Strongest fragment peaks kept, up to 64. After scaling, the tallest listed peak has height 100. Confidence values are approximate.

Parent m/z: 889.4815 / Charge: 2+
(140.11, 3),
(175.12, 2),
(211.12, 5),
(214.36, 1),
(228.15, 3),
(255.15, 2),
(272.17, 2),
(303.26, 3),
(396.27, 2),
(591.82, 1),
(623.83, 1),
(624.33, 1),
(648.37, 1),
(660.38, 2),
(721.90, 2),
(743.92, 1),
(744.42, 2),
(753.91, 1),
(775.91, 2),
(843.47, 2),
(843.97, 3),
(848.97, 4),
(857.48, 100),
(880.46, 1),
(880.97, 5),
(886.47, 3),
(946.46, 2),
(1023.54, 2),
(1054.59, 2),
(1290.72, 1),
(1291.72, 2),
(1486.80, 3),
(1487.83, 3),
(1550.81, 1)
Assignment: ARPVM[Oxidation]K[Propionyl]HPEQIFPR (prob. 0.85)
PTMs: oxidation on M5 and propionylation on K6; Elemental formula: C80H128N24O20S; Precursor error: +1.5 ppm; Intensity explained: 78%; Bonds covered: 7 of 13; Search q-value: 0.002; Protein's organism: Homo sapiens
Fragment matches: 175.12 y1, 272.17 y2, 660.38 y5, 886.47 y7, 1023.54 y8, 1550.81 y12, 775.91 y12(2+), 228.15 b2, 623.83 b10(2+), 753.91 b12(2+), 255.15 y2-NH3, 211.12 b2-NH3, 1054.59 b9-CH4SO, 857.48 precursor-CH4SO(2+), 880.46 precursor-H2O(2+), 880.97 precursor-NH3(2+), 624.33 b10(2+) 13C

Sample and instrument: The material is from Homo sapiens. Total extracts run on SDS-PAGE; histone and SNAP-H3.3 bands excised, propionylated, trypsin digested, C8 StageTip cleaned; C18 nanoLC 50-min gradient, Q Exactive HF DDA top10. Experimental condition: strain: U2OS; material: cells (histone gel bands from total extract). Proteins were proteolysed with trypsin. Spectra were acquired by HCD fragmentation; the instrument was Q Exactive HF.